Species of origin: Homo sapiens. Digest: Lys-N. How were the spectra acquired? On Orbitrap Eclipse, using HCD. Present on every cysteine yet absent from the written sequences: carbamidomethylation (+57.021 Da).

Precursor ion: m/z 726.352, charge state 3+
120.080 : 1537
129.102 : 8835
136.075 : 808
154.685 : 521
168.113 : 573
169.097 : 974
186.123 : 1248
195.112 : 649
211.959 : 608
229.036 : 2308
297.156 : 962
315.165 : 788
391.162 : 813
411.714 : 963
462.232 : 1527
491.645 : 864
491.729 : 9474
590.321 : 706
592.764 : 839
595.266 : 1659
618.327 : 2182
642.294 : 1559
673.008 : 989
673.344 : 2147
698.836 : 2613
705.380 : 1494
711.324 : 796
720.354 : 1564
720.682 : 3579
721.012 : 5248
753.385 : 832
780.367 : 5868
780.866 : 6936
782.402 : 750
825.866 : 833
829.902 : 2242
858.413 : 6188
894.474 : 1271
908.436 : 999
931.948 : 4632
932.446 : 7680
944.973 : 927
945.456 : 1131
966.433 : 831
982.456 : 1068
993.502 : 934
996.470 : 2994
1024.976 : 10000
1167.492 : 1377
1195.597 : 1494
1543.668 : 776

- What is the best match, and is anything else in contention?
  KGEFGVYLVSDGSSRPYRC - 0.99

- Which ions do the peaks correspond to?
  {"595.266": "y_4", "982.456": "y_8", "491.729": "y_8^2", "592.764": "y_10^2", "642.294": "y_11^2", "698.836": "y_12^2", "780.367": "y_13^2", "829.902": "y_14^2", "858.413": "y_15^2", "931.948": "y_16^2", "996.470": "y_17^2", "1024.976": "y_18^2", "186.123": "b_2", "315.165": "b_3", "462.232": "b_4", "618.327": "b_6", "894.474": "b_8", "1195.597": "b_11", "1167.492": "y_10-NH3", "168.113": "b_2-H2O", "169.097": "b_2-NH3", "297.156": "b_3-H2O", "720.354": "parent-H2O^3", "720.682": "parent-NH3^3", "391.162": "GEFG internal", "120.080": "imm(F)", "136.075": "imm(Y)", "721.012": "parent-NH3^3 isotope", "780.866": "y_13^2 isotope", "932.446": "y_16^2 isotope"}

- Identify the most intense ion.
  It is y_18^2 at m/z 1024.976: the last 18 residues (GEFGVYLVSDGSSRPYRC), charge 2+.

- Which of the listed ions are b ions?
  b2, b3, b4, b6, b8 and b11.